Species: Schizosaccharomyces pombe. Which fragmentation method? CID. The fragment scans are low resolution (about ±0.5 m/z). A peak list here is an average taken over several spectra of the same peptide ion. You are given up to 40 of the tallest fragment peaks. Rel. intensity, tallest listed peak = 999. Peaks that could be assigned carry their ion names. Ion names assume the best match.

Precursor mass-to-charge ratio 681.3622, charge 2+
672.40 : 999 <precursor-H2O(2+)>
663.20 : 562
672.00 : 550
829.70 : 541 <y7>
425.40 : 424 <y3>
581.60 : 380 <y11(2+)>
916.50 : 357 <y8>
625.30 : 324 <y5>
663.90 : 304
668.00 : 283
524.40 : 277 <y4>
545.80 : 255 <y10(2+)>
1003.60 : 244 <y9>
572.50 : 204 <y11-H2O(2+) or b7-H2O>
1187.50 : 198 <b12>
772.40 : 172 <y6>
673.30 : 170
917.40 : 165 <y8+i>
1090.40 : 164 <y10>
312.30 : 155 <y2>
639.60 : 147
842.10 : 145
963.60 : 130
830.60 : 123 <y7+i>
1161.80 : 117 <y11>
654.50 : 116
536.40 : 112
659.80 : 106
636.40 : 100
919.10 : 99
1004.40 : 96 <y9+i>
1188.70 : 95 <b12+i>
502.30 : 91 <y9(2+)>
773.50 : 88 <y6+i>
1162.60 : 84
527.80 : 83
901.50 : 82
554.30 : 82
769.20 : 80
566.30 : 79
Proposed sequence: SLASSSGFTVIHR
Match confidence: 0.99
Other possibilities: none found
Mods: none